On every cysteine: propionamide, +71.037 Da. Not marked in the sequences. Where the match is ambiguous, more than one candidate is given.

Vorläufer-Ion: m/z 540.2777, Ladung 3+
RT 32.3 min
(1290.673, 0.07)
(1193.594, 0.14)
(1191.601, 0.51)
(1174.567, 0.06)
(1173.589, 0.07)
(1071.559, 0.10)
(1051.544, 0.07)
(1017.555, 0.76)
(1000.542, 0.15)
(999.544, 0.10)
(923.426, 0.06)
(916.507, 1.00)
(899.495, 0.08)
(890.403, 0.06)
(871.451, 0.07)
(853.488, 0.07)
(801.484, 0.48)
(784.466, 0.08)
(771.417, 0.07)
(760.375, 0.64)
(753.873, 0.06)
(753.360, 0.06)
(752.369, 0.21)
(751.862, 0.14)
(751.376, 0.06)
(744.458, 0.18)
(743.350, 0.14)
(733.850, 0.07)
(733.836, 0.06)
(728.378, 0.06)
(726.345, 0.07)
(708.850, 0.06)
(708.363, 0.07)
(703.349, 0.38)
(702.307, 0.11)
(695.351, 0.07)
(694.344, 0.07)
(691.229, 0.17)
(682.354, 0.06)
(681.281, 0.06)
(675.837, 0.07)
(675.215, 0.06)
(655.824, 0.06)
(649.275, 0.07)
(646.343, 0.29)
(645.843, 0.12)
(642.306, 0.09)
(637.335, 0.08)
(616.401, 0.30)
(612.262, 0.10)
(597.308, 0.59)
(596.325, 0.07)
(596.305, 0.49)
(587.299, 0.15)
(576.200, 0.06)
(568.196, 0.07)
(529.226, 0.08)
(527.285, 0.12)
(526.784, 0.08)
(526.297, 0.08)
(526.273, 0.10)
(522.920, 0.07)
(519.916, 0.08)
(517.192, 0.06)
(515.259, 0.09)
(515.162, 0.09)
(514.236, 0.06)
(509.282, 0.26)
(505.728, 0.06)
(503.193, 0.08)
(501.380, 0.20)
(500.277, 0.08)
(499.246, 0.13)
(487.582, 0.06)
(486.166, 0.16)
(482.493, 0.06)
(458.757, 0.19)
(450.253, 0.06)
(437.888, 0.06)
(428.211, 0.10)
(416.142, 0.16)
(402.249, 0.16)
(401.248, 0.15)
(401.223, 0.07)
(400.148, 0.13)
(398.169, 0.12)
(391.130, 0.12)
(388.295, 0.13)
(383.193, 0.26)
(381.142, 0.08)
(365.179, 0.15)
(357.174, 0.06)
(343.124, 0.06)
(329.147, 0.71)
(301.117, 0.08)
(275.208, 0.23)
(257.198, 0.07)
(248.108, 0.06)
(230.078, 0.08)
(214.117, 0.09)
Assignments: 275.208 = y2 | 388.295 = y3 | 501.380 = y4 | 616.401 = y5 | 744.458 = y6 | 801.484 = y7 | 401.248 = y7 2+ | 916.507 = y8 | 458.757 = y8 2+ | 1017.555 = y9 | 509.282 = y9 2+ | 1191.601 = y10 | 596.305 = y10 2+ | 1290.673 = y11 | 645.843 = y11 2+ | 703.349 = y12 2+ | 760.375 = y13 2+ | 214.117 = b2 | 329.147 = b3 | 428.211 = b4 | 257.198 = y2-H2O | 784.466 = y7-NH3 | 899.495 = y8-NH3 | 999.544 = y9-H2O | 1000.542 = y9-NH3 | 500.277 = y9-H2O 2+ | 1173.589 = y10-H2O | 1174.567 = y10-NH3 | 587.299 = y10-H2O 2+ | 637.335 = y11-NH3 2+ | 694.344 = y12-H2O 2+ | 751.376 = y13-H2O 2+ | 751.862 = y13-NH3 2+ | 230.078 = internal-ND | 357.174 = internal-QDL | 391.130 = internal-CTN[+0.9840] | 416.142 = internal-N[+0.9840]GQD | 503.193 = internal-NDVC | 752.369 = y13-NH3 2+ iso1
Call: VNDVCTN[+0.9840]GQDLIKK (0.99)
Molecular formula: C67H115N19O25S
Calculated mass: 1617.8032 Da
Bonds covered: 12 of 13
Taxon: Homo sapiens

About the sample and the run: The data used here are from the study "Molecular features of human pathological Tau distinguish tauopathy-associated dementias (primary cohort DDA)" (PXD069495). The sample under study is from Homo sapiens. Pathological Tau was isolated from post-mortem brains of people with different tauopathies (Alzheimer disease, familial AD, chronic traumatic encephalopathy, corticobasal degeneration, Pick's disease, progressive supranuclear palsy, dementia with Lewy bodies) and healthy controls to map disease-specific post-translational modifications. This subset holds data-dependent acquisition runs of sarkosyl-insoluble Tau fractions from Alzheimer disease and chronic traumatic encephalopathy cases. The sample: material: cerebral cortex; clinical group: chronic traumatic encephalopathy; extract: sarkosyl-insoluble fraction. The protein sample was treated with trypsin for digestion. The mass spectrometer was timsTOF Pro.